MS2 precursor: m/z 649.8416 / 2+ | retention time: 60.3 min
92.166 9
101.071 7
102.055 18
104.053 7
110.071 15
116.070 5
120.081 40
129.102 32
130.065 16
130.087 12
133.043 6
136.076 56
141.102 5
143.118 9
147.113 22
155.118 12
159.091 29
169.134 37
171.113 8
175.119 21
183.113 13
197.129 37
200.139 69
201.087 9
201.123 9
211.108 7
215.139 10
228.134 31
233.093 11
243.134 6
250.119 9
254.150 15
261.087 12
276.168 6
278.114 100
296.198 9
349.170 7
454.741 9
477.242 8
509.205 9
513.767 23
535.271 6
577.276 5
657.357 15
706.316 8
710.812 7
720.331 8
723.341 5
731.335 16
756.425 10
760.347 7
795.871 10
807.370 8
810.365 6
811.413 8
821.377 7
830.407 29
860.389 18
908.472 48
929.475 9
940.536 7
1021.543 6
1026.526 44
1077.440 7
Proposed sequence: YNIPYIETSAK
Conf.: high, 99%
Chemical formula: C60H91N13O19
Calculated mass: 1297.6554 Da
Mass error: +10.2 ppm
Matched intensity: 38%
Backbone bonds with an ion: 5 of 10
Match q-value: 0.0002
Residues the ladder does not order: Y1-N2, Y5-I6, E7-A10
Fragment matches: 147.113 y1; 535.271 y5; 811.413 y7; 908.472 y8; 454.741 y8^2+; 278.114 b2; 129.102 y1-H2O; 130.087 y1-NH3; 200.139 y2-H2O; 201.123 y2-NH3; 261.087 b2-NH3; 250.119 a2; 102.055 imm. E; 136.076 imm. Y

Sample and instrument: Species sampled: Mus musculus. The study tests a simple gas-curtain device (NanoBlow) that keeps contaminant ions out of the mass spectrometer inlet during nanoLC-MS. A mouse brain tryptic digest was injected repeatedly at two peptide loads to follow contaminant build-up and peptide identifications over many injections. Sample conditions: material: brain tryptic digest; dose: 100 ng peptide injected. Peptides were produced with trypsin as the protease. Instrument and fragmentation method: Q Exactive, HCD.